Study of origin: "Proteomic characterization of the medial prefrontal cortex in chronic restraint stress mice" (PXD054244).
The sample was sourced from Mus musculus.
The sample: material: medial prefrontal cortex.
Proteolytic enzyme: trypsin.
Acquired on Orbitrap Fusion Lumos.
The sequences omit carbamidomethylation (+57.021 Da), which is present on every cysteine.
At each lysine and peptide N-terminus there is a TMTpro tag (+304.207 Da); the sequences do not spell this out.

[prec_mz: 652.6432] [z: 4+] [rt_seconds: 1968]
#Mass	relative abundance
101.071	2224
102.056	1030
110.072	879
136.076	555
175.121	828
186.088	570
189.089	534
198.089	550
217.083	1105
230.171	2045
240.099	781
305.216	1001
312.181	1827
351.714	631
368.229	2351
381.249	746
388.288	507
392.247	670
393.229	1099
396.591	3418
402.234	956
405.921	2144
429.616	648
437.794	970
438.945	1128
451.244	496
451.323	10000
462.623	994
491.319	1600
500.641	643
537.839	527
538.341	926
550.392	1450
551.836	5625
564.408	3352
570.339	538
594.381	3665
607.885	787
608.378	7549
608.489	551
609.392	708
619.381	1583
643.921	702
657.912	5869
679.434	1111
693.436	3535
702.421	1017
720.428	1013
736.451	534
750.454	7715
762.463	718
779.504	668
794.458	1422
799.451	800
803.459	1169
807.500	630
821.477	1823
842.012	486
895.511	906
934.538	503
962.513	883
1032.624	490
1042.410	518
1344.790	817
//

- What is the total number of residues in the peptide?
  17 residues long.

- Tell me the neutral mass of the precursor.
  2606.544 Da, the result of (m/z minus 1.00728) times 4.

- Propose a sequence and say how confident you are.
  KHGGGGIVANLSEQSLK (very strong, 99%)

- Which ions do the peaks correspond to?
  101.071 [imm(Q)]; 102.056 [imm(E)]; 110.072 [imm(H)]; 186.088 [internal-AN]; 189.089 [internal-SE-CO]; 217.083 [internal-SE]; 305.216 [whole tag]; 368.229 [b6^3]; 381.249 [y4-H2O^2]; 405.921 [b7^3]; 437.794 [b2^2]; 438.945 [b8^3]; 451.323 [y1]; 462.623 [b9^3]; 500.641 [b10^3]; 538.341 [b11^3]; 551.836 [b6^2]; 564.408 [y2]; 608.378 [b7^2]; 657.912 [b8^2]; 693.436 [b9^2]; 750.454 [b10^2]; 762.463 [y4-NH3]; 779.504 [y4]; 842.012 [b12-NH3^2]
Likely co-fragmented peptide: SVQTTLQTDEVK (3+), giving 491.319 [b2]; 550.392 [y2]; 619.381 [b3]; 679.434 [y3]; 720.428 [b4]; 794.458 [y4]; 821.477 [b5]; 895.511 [y5]